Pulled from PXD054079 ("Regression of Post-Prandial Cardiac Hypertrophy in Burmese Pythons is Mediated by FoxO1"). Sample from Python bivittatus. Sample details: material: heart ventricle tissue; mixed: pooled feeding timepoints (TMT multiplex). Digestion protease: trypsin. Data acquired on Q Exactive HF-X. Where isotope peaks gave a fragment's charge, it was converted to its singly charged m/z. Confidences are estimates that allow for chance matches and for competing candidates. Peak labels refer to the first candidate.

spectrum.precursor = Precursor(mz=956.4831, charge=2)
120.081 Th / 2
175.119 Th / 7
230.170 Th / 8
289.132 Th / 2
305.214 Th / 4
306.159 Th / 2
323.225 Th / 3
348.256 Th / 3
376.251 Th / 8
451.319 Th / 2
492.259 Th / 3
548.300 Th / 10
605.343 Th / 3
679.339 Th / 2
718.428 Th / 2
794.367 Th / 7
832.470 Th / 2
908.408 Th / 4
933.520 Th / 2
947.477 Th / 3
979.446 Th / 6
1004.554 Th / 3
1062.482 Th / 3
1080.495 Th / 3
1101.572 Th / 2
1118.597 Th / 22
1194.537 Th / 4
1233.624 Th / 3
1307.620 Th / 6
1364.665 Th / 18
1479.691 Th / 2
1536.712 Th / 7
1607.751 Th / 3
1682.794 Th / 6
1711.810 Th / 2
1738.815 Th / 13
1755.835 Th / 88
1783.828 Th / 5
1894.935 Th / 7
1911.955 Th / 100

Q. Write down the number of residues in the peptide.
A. Length: 15 residues.

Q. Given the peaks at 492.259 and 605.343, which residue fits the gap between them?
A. The interval measures 113.084 and matches leucine or isoleucine (L/I), residue mass 113.084.

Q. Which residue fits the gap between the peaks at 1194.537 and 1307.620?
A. Observed difference: 113.083. Matching residue: leucine or isoleucine (L/I). Residue mass: 113.084.

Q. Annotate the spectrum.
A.
precursor+ 1911.955
y10+ 1118.597
y12+ 1364.665
b3+ 548.300
b1+ 376.251
b5+ 794.367
y1+ 175.119
y14+ 1536.712
b7+ 979.446
b10+ 1307.620
cleaved tag 305.214
b6+ 908.408
b9+ 1194.537
precursor-H2O++ 947.477
y4+ 492.259
b8+ 1080.495
y11+ 1233.624
a1+ 348.256
y5+ 605.343
b8-H2O+ 1062.482
y9+ 1004.554
y10-NH3+ 1101.572
y6+ 718.428
y2-NH3+ 289.132
y8+ 933.520
b4+ 679.339
y7+ 832.470
y13+ 1479.691
y2+ 306.159

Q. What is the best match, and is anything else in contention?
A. {"(tmtpro)-AGDMDNATNILSVMR": "99%"}

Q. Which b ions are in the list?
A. b1, b3, b4, b5, b6, b7, b8, b9 and b10.

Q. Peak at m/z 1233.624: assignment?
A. Ion y11+ is the peak at m/z 1233.624: the last 11 residues (DNATNILSVMR), charge 1+.